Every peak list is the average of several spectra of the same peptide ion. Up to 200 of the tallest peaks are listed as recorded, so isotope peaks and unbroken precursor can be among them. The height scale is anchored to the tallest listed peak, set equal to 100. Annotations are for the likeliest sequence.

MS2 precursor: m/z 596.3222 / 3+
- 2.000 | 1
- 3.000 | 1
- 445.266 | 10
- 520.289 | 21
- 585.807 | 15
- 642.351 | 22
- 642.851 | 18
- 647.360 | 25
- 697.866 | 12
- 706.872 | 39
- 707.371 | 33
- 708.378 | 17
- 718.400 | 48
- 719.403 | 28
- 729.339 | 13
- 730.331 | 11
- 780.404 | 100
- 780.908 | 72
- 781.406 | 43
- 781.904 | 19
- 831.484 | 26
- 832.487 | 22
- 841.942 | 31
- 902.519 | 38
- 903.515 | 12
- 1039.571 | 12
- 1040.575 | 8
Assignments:
445.266 y4
647.360 y6 +TT
718.400 y7 +A
831.484 y8 +I
902.519 y9 +A
1039.571 y10 +H
520.289 y10(2+)
585.807 y11(2+) +M
642.351 y12(2+) +L
706.872 y13(2+) +E
780.404 y14(2+) +F
697.866 y13-H2O(2+)
642.851 y12(2+) 13C
707.371 y13(2+) 13C
719.403 y7 13C
780.908 y14(2+) 13C
781.406 y14(2+) 13C2
781.904 y14(2+) 13C3
832.487 y8 13C
903.515 y9 13C
1040.575 y10 13C
Peptide: NLFELMHAIATTQGLK, 99%
Stretches of unproven order: N1-L2, Q13-K16

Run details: In terms of species, the sample is from Zea mays. MS/MS fragmentation: CID.